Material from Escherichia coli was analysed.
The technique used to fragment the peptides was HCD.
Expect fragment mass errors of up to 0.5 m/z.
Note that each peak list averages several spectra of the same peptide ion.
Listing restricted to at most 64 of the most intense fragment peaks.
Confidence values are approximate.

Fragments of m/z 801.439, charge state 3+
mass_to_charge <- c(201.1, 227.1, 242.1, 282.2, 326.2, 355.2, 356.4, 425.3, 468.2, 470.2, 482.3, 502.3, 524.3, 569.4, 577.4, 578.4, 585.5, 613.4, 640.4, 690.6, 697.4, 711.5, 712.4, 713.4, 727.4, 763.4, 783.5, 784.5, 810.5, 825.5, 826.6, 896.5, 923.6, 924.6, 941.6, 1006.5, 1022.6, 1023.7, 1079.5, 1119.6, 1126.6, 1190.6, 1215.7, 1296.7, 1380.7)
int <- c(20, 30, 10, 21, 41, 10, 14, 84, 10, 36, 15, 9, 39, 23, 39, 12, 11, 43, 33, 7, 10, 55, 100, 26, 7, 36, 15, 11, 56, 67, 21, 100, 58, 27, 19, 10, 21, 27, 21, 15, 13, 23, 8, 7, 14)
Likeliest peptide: HIYAQVIAPNGSEVL[Label:13C(6)]VAASTVEK
Conf.: very likely, 90%
Not ruled out: none close
Backbone bonds with an ion: 7 of 22
Protein: Large ribosomal subunit protein uL18 (rplR, P0C018)
Order not fixed by the main ion series: H1-Q5, P9-E13, L15-A18, S19-K23
Marked peaks:
712.4 b(6)+
896.5 b(8)+
825.5 b(7)+
923.6 y(9)+
613.4 b(5)+
924.6 y(9)+ isotope
713.4 b(6)+ isotope
1079.5 a(10)+
1022.6 y(10)+
826.6 b(7)+ isotope
282.2 y(5)++
1119.6 b(22)-H2O++
1380.7 b(13)+
468.2 b(4)-NH3+